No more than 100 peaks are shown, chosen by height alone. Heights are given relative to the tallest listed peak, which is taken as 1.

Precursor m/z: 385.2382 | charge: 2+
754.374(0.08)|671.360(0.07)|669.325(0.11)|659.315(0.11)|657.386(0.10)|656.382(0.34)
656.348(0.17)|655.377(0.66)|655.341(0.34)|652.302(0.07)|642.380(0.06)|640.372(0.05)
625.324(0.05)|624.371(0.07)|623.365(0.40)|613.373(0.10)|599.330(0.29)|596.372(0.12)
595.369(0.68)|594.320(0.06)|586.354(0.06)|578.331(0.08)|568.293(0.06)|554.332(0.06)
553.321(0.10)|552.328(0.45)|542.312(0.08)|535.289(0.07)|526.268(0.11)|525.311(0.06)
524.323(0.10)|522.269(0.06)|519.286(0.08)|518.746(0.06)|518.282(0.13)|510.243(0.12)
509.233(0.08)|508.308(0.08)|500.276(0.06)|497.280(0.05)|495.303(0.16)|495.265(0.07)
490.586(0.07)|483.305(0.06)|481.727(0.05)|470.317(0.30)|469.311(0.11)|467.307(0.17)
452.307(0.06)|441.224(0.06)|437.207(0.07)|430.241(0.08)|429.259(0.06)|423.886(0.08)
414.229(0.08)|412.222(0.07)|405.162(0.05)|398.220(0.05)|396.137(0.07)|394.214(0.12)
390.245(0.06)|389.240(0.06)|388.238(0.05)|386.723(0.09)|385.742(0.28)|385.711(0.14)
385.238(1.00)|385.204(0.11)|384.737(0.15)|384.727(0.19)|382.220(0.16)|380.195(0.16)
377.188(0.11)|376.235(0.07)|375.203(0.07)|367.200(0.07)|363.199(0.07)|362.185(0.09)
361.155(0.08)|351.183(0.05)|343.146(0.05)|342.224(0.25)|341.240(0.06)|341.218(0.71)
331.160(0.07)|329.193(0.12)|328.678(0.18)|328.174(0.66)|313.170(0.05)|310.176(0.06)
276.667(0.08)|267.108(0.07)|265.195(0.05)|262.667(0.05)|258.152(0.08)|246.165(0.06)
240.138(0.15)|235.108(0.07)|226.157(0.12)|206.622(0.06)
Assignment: RPQIGAK - fairly high, 90%
Modified residues: none; Precursor error: +1.6 ppm; Bonds covered: 5 of 6; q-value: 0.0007; Measured neutral mass: 768.462 Da
Interpreted peaks: 276.667 b5^2; 376.235 parent-H2O^2; 382.220 b3; 385.238 parent^2; 385.742 parent^2 isotope; 467.307 a4; 495.303 b4; 552.328 b5; 595.369 a6; 596.372 a6 isotope; 613.373 y6; 623.365 b6; 624.371 b6 isotope

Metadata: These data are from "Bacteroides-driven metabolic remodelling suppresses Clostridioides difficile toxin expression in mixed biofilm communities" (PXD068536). Sample organism: Phocaeicola dorei CL02T00C15. Conditions of this sample: strain: CL02T00C15; medium: SAB+ broth. Enzymatic digestion was performed using trypsin. Measured on timsTOF Pro.